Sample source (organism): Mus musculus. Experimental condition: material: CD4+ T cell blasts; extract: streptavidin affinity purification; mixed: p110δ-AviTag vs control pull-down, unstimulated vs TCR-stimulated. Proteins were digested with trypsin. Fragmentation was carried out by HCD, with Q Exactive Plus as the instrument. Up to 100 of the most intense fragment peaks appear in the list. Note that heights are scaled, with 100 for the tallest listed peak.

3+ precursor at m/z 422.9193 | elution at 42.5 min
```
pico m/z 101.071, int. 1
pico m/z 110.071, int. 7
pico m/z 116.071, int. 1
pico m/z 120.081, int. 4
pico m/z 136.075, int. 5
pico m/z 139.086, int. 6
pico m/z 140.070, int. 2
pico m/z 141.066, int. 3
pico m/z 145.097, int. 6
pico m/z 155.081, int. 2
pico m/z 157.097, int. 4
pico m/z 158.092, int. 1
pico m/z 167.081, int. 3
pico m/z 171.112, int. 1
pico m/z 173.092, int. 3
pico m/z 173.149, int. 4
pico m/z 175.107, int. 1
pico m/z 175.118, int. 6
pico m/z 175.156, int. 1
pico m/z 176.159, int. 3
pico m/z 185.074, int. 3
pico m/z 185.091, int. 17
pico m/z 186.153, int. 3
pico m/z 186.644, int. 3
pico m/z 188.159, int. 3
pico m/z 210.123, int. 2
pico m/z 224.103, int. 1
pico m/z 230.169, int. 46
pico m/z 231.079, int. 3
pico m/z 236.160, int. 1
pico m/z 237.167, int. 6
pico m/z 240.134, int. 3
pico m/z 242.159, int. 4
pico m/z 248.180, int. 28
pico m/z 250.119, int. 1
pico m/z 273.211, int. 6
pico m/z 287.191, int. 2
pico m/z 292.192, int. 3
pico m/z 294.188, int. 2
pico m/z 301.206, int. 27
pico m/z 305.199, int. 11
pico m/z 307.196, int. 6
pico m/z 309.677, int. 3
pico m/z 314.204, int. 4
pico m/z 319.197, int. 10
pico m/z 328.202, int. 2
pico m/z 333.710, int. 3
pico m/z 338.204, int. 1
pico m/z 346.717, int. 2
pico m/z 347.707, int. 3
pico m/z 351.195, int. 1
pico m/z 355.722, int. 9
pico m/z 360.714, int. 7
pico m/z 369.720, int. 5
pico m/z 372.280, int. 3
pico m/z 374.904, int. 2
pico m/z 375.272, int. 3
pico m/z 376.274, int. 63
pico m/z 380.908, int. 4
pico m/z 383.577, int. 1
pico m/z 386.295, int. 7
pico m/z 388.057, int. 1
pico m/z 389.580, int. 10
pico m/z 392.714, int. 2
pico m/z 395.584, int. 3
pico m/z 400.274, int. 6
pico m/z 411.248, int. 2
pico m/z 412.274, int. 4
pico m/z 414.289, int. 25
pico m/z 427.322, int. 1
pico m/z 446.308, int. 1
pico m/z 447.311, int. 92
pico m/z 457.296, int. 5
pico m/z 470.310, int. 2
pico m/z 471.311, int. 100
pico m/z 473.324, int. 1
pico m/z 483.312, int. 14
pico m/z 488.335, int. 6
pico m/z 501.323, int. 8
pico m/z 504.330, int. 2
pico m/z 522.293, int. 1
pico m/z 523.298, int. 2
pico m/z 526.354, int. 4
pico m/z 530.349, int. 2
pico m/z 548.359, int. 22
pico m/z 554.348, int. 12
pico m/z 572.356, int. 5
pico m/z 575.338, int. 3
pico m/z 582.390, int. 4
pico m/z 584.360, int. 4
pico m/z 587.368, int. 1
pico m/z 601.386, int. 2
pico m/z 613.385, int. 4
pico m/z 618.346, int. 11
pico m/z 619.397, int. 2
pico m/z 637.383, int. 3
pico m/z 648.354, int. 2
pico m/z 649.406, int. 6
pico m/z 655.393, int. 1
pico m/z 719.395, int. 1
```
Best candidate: [TMT6plex]-ALGM[Oxidation]TTAK[TMT6plex] (secure, 99%)
Modified residues: a TMT 6/10/11-plex tag on the N-terminus, oxidation on M4 and a TMT 6/10/11-plex tag on K8
Formula: C49[13C]8H101N11[15N]2O16S
Error: -4.6 ppm
Share of listed intensity explained: 58%
Taxon: Mus musculus
Residues the ladder does not order: none
What each peak is:
mz,ion
471.311,b3
447.311,y2
376.274,y1
230.169,cleaved tag
301.206,b1
414.289,b2
548.359,y3
554.348,b4-CH4SO
618.346,b4
386.295,a2
273.211,a1
649.406,y4
145.097,TA-CO internal
173.092,TA internal
530.349,y3-H2O
155.081,TA-H2O internal
171.112,LG internal
719.395,b5
655.393,b5-CH4SO